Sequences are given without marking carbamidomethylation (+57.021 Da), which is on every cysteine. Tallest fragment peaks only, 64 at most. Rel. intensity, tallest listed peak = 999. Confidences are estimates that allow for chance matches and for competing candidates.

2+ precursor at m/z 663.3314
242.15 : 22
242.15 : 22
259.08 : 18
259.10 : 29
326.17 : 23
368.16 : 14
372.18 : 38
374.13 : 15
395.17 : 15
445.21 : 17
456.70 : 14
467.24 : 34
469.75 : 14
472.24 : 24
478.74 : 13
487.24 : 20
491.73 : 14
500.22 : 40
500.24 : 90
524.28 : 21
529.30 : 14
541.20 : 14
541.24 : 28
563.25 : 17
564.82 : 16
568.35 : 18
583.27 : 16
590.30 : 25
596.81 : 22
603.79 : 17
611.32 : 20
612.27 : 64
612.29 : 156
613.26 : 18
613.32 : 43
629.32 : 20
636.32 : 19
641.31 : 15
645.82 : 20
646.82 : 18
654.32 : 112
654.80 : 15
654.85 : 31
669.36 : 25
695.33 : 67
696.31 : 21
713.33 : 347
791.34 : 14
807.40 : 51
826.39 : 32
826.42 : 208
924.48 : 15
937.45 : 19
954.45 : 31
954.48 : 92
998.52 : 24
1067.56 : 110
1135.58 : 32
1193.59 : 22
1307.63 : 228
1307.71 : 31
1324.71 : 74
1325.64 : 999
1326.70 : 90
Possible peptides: {"EELQITAGRHGD": "very strong, 99%"}
Modifications: none | Chemical formula: C54H88N18O21 | Error: +8.4 ppm | Specificity: one end was not made by the enzyme
Fragment annotation: 259.10 [b(2)] | 372.18 [b(3)] | 472.24 [a(4)] | 500.24 [b(4)] | 541.24 [y(5)] | 596.81 [b(11)^2+] | 612.29 [y(6)] | 613.32 [b(5)] | 654.32 [parent-H2O^2+] | 695.33 [y(7)-H2O] | 696.31 [y(7)-NH3] | 713.33 [y(7)] | 826.42 [y(8)] | 937.45 [y(9)-NH3] | 954.48 [y(9)] | 998.52 [b(9)] | 1067.56 [y(10)] | 1135.58 [b(10)] | 1325.64 [parent]

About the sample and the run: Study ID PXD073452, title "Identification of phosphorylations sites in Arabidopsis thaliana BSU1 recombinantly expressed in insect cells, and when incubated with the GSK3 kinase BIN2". The material is from Arabidopsis thaliana. enzyme=chymotrypsin.